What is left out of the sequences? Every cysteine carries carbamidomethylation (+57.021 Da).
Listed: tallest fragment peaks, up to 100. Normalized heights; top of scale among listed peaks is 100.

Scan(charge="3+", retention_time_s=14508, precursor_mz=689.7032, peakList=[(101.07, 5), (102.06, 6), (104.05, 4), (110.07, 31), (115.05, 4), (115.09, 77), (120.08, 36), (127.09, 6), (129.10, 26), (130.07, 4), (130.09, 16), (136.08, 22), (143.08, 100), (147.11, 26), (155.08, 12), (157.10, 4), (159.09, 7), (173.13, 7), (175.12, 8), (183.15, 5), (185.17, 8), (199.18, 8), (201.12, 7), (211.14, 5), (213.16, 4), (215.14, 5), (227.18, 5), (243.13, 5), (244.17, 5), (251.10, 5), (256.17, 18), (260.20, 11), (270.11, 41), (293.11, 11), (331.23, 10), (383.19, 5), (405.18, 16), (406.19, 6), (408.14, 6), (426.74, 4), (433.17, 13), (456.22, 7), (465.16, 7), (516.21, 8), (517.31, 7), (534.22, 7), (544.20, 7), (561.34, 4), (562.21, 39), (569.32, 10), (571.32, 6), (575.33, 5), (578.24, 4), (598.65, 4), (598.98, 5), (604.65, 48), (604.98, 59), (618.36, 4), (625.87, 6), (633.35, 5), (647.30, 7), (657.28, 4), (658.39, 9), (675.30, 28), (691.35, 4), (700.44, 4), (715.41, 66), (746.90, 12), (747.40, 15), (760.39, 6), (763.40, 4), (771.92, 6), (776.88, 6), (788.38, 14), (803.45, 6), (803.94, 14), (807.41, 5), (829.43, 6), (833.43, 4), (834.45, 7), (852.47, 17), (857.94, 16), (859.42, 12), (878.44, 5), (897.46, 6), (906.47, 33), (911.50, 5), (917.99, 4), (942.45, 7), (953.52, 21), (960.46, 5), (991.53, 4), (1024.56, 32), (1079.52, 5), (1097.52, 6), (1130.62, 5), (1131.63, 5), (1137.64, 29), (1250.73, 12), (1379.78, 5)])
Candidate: (+43.01)-VLPGDYEILATHPTWALK [very high, 99%]
Modifications: carbamylation on the N-terminus
Mass error: +2.0 ppm
Matched intensity: 71%
Residues whose order the peaks leave open: none
Marked peaks:
mz,ion
147.11,y1
260.20,y2
331.23,y3
517.31,y4
618.36,y5
715.41,y6
852.47,y7
426.74,y7²⁺
953.52,y8
1024.56,y9
1137.64,y10
1250.73,y11
625.87,y11²⁺
1379.78,y12
771.92,y13²⁺
829.43,y14²⁺
857.94,y15²⁺
906.47,y16²⁺
604.65,y16³⁺
143.08,b1
256.17,b2
129.10,y1-H2O
130.09,y1-NH3
897.46,y16-H2O²⁺
115.09,a1
127.09,internal PG-CO
155.08,internal PG
183.15,internal LP-CO
199.18,internal IL-CO
211.14,internal LP
215.14,internal EI-CO
227.18,internal IL
243.13,internal EI
270.11,internal PGD
293.11,internal YE
383.19,internal LPGD
408.14,internal DYE
433.17,internal PGDY
456.22,internal PTWA
465.16,internal GDYE
562.21,internal PGDYE
675.30,internal PGDYEI
102.06,imm. E
110.07,imm. H
136.08,imm. Y
159.09,imm. W
604.98,y16³⁺+i

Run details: Organism of origin: Homo sapiens. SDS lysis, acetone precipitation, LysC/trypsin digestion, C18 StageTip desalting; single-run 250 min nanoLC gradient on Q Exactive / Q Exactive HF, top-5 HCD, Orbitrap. The sample: material: cell line; strain: SNU119. The proteins underwent trypsin digestion. Fragmentation method: HCD.